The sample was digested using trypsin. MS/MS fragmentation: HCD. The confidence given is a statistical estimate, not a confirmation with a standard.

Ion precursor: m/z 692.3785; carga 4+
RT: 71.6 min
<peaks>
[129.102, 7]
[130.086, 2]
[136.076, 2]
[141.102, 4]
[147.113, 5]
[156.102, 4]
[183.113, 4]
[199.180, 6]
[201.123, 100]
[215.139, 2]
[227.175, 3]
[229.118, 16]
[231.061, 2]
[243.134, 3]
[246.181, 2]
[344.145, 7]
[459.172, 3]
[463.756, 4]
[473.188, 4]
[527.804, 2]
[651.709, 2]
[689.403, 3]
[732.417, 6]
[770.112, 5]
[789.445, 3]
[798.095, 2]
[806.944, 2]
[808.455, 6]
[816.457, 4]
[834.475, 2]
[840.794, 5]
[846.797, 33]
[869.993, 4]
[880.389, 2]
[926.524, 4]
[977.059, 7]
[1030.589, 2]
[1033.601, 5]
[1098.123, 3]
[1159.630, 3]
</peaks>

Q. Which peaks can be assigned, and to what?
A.
y1-H2O 129.102
y1-NH3 130.086
y1 147.113
a2 201.123
internal LT 215.139
b2 229.118
internal DD 231.061
internal LE 243.134
y2 246.181
b3 344.145
b4 459.172
y8++ 463.756
internal DDLE 473.188
y9++ 527.804
y17+++ 651.709
y18+++ 689.403
y19+++ 732.417
y20+++ 770.112
y7 789.445
y21+++ 808.455
y14++ 834.475
y22+++ 846.797
y15++ 869.993
y17++ 977.059
y18++ 1033.601
y19++ 1098.123

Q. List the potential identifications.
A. DIDDLELTLAKVEKEKHATENKVK, 99%